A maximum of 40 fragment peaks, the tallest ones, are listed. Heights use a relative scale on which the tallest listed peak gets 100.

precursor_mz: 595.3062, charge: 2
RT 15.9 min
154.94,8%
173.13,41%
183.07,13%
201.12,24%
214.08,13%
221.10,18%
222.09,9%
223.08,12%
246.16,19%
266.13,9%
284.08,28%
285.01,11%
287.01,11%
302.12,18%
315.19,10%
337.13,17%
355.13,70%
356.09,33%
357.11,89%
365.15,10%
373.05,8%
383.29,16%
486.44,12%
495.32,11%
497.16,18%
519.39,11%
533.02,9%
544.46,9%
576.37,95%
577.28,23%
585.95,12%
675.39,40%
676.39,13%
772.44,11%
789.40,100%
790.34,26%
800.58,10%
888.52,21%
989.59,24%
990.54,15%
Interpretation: EATVNVGGTDVK
Confidence in the match: secure
Also possible: none
PTMs: none | Calculated monoisotopic mass: 1188.5986 Da | Precursor mass error: -0.7 ppm | Bond coverage: 7 of 11 | Source protein: Periplasmic [Fe] hydrogenase large subunit (hydA, P07598) | Protein positions: 335-346 | Residues the ladder does not order: E1-A2, G8-D10, V11-K12
Assigned peaks: 173.13 -> a2; 183.07 -> b2-H2O; 201.12 -> b2; 246.16 -> y2; 284.08 -> b3-H2O; 302.12 -> b3; 383.29 -> b4-H2O; 486.44 -> y10-H2O(2+); 495.32 -> y10(2+); 519.39 -> y5; 576.37 -> y6; 577.28 -> y6 13C; 675.39 -> y7; 676.39 -> y7 13C; 772.44 -> y8-NH3; 789.40 -> y8; 790.34 -> y8 13C; 888.52 -> y9; 989.59 -> y10; 990.54 -> y10 13C

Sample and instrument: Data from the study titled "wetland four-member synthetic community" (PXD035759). Experimental condition: organism: Ruminiclostridium cellulolyticum + Desulfovibrio vulgaris + Methanospirillum hungatei + Methanosaeta concilii; strain: H10 + Hildenborough + JF-1 + GP6; material: cells (quad-culture cell pellet); medium: modified VM medium with 10 g/L cellulose. Proteins were subjected to digestion with trypsin. Acquired on LTQ Orbitrap Elite with HCD. Expect fragment mass errors of up to 0.5 m/z.